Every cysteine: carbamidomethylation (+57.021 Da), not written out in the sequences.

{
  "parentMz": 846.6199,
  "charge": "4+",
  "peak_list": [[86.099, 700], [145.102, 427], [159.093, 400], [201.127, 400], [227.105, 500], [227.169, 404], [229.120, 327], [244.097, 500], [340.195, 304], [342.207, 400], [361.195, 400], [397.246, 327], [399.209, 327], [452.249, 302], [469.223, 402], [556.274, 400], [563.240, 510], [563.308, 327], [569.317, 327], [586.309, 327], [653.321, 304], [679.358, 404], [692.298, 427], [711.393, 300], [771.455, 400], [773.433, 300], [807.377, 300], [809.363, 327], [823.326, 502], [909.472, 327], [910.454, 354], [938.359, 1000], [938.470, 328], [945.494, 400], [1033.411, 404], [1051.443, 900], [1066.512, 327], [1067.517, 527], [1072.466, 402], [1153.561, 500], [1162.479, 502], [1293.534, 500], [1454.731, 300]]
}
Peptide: LYDCQEEEIPELEIDVDELLDMESDDAR
Confidence: 0.60
Identified fragments: 86.099 [imm. L/I], 563.240 [y(5)], 692.298 [y(6)], 823.326 [y(7)], 938.359 [b(7)], 1033.411 [y(9)-H2O], 1051.443 [y(9)], 1162.479 [b(9)-H2O]

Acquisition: Organism of origin: Homo sapiens. Sample conditions: material: induced pluripotent stem cells; strain: 32R1-P32. Proteolytic enzyme: trypsin. Source instrument: TripleTOF 5600.